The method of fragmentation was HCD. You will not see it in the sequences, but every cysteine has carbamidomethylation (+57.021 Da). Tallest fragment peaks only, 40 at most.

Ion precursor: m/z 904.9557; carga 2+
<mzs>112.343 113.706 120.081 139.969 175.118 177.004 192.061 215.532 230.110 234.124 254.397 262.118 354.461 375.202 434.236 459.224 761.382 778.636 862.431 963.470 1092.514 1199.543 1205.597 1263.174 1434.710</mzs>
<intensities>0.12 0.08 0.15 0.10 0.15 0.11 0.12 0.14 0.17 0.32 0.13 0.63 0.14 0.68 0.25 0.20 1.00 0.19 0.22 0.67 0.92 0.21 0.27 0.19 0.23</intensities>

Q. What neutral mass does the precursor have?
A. 1807.897 Da, from (m/z − 1.00728) × 2.

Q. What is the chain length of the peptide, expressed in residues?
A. A total of 16 residues.

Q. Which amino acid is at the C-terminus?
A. Arginine, i.e. R.

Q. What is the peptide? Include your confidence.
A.
1. NFITQIETTPTETASR: 0.99

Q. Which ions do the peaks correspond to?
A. 120.08 is imm F | 175.12 is y1 | 234.12 is a2 | 262.12 is b2 | 375.20 is b3 | 434.24 is y4 | 459.22 is b4-NH3 | 761.38 is y7 | 862.43 is y8 | 963.47 is y9 | 1092.51 is y10 | 1205.60 is y11 | 1434.71 is y13

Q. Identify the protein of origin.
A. Kinetochore-associated protein NSL1 homolog (NSL1, Q96IY1), residues 234 to 249.

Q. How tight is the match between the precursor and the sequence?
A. Expected m/z 904.9549; deviation +0.9 ppm.